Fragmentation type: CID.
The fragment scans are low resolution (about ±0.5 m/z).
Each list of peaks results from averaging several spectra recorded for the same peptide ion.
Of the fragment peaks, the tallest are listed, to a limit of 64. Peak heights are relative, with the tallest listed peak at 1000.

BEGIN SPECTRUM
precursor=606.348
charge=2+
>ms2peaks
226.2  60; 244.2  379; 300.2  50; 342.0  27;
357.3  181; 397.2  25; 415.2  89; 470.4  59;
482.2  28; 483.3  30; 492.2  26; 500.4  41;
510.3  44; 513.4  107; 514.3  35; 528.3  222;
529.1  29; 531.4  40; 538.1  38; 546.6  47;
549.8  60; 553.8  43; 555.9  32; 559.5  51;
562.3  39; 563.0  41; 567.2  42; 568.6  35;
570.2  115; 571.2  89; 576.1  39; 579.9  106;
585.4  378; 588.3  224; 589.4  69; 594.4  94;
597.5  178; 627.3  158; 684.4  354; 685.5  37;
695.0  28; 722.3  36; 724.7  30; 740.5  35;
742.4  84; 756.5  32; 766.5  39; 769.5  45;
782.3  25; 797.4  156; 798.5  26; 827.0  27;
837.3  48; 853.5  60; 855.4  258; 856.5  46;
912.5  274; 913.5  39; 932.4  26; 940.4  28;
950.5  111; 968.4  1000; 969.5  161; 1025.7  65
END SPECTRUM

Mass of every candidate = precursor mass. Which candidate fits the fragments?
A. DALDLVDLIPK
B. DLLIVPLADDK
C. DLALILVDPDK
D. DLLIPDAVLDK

Best fit: A
Matched b and y ions: 16 for A, 3 for B, 5 for C and 4 for D.

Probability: 99%
Fragment assignments: 968.4 is b(9) | 244.2 is y(2) | 585.4 is y(5) | 684.4 is y(6) | 912.5 is y(8) | 855.4 is b(8) | 528.3 is b(5) | 357.3 is y(3) | 597.5 is prec-H2O++ | 969.5 is b(9) 13C | 627.3 is b(6) | 797.4 is y(7) | 950.5 is b(9)-H2O | 513.4 is y(9)++ | 415.2 is b(4) | 742.4 is b(7) | 1025.7 is y(9) | 226.2 is y(2)-H2O | 470.4 is y(4) | 300.2 is b(3) | 856.5 is b(8) 13C | 510.3 is b(5)-H2O | 913.5 is y(8) 13C | 685.5 is y(6) 13C | 798.5 is y(7) 13C | 397.2 is b(4)-H2O